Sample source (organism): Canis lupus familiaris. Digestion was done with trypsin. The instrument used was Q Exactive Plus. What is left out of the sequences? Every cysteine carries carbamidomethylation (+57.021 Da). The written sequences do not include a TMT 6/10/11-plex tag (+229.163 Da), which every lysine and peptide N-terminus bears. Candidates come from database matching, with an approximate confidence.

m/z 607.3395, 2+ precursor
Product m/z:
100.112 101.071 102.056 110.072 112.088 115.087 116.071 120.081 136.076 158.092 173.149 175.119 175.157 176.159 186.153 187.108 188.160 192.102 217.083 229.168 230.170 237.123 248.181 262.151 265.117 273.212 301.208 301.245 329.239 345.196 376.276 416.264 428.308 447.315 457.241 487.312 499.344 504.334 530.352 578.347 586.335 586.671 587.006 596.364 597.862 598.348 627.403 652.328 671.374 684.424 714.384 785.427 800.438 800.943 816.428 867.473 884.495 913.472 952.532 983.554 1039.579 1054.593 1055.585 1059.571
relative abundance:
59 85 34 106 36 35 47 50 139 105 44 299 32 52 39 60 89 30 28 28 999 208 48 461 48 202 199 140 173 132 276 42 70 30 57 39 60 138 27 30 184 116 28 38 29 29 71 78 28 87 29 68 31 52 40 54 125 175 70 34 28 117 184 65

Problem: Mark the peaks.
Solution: y1 +R at 175.12; y2 +S at 262.15; y7 at 816.43; y8 +P at 913.47; y8^2 at 457.24; b1 +A at 301.21; b4 +PPT at 596.36; b7 +LQD at 952.53; b8 +S at 1039.58; y1-NH3 at 158.09; b4-H2O at 578.35; a1 at 273.21; int(PPTLQD) at 652.33; Q immonium at 101.07; R-NH3 immonium at 112.09; intact tag at 230.17

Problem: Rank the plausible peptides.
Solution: APPTLQDSR (0.98)

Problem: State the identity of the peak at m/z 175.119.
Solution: m/z 175.119 is assigned as y1, that is, the last residue (R), charge 1+.

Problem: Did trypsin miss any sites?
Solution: No, none.

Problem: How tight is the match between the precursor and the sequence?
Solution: The calculated m/z is 607.3405, so the error is -1.7 ppm.